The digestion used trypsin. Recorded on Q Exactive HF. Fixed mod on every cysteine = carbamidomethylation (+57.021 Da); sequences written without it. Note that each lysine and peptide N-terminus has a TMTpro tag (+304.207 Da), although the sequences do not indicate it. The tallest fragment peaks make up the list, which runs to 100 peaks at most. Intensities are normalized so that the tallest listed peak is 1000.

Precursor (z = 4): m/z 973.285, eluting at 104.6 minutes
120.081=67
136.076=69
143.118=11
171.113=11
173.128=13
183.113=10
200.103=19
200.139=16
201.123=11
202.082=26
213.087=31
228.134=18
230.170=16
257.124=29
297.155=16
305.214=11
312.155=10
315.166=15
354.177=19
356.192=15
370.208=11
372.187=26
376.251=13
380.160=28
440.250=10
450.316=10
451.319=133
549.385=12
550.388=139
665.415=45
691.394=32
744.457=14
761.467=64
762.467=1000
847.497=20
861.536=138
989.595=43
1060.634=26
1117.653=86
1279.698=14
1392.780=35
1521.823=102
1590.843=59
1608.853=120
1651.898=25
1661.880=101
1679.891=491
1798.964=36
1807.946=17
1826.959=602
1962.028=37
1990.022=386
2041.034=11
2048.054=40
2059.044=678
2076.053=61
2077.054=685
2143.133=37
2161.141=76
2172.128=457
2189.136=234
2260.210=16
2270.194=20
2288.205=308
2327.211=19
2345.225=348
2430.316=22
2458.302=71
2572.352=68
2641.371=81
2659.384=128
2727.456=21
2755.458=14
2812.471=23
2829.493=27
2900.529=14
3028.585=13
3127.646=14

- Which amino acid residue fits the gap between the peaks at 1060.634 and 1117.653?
  The gap amounts to 57.019; the matching residue is glycine (G) at residue mass 57.021.

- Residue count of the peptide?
  Peptide length = 31 residues.

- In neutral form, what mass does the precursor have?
  Computed: 3889.111 Da. Method: (m/z − 1.00728) × 4.

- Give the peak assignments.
  120.081	immonium F
136.076	immonium Y
143.118	internal GL-CO
171.113	internal GL
173.128	internal SL-CO
183.113	internal SL-H2O
200.103	internal AQ
200.139	internal LN-CO
201.123	internal SL
202.082	internal NS
213.087	internal PD
228.134	internal LN
257.124	internal GAQ
297.155	internal LNS-H2O
305.214	whole tag
312.155	internal VPD
315.166	internal LNS
356.192	internal GAQV
370.208	internal LGAQ
372.187	internal GLNS
376.251	b1
451.319	y1
550.388	y2
665.415	y3
691.394	b4
744.457	y4-H2O
762.467	y4
847.497	b5
861.536	y5
989.595	y6
1060.634	y7
1117.653	y8
1279.698	b9
1392.780	b10
1521.823	b11
1590.843	b12-H2O
1608.853	b12
1651.898	a13
1661.880	b13-H2O
1679.891	b13
1798.964	a14
1826.959	b14
1962.028	a15
1990.022	b15
2059.044	b16-H2O
2077.054	b16
2172.128	b17-H2O
2755.458	b23-H2O
2812.471	b24-H2O

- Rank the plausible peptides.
  * ASLDRPFTSLESAFYSIVGLNSLGAQVPDVK	confident

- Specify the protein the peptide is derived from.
  Dolichyl-diphosphooligosaccharide--protein glycosyltransferase subunit 2 (Rpn2, P25235), residues 39 to 69.

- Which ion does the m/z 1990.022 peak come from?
  The ion b15 gives the peak at m/z 1990.022; it corresponds to the first 15 residues (ASLDRPFTSLESAFY), charge 1+.

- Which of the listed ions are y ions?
  y1, y2, y3, y4, y5, y6, y7 and y8.

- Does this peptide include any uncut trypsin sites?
  None.